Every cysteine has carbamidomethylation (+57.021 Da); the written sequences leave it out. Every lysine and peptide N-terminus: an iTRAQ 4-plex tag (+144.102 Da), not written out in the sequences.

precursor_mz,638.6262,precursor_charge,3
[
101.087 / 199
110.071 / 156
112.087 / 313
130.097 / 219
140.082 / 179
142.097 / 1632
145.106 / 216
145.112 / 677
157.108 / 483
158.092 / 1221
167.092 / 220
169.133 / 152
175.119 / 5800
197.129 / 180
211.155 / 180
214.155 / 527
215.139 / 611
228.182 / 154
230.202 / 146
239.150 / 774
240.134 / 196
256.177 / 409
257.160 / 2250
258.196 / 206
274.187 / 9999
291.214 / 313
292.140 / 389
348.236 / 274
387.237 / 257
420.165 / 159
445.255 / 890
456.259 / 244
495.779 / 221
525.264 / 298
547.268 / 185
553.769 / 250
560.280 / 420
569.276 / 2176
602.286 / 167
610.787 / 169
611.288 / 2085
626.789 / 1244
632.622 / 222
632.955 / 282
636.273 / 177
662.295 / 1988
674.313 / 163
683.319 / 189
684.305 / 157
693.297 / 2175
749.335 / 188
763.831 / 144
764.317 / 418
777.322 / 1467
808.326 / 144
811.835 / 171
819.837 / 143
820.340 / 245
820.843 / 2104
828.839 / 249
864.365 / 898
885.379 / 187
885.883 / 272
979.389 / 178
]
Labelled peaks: immonium R-NH3 at 112.087, y1-H2O at 157.108, y1-NH3 at 158.092, y1 at 175.119, a1 at 230.202, y2-H2O at 256.177, y2-NH3 at 257.160, b1 at 258.196, y2 at 274.187, b2 at 387.237, internal-DKG at 445.255, b6++ at 525.264, b3 at 547.268, b7++ at 553.769, internal-DDKG at 560.280, y9++ at 569.276, b8-H2O++ at 602.286, b8++ at 611.288, y10++ at 626.789, p-H2O+++ at 632.622, p-NH3+++ at 632.955, y5 at 636.273, b4 at 662.295, b10-H2O++ at 674.313, b10++ at 683.319, y11++ at 684.305, y6 at 693.297, y12++ at 764.317, b5 at 777.322, y7 at 808.326, b12-H2O++ at 811.835, y13-H2O++ at 819.837, y13-H2O++ isotope at 820.340, b12++ at 820.843, y13++ at 828.839
Peptide matches:
1. IECDDKGDGSCDVR - 99%
Precursor error: +3.6 ppm
Bonds covered: 12 of 13
Measured neutral mass: 1912.857 Da

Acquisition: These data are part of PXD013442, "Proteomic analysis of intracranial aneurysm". The sample was sourced from Homo sapiens. Pooled tissue disrupted in liquid nitrogen, lysed in 0.5% SDS/100 mM TEAB, BCA assay; serum pooled and depleted with MARS-14 column; iTRAQ labelling; LC-MS/MS on LTQ Orbitrap. Proteins were subjected to digestion with trypsin. Tandem mass spectra were obtained on LTQ Orbitrap by means of HCD fragmentation.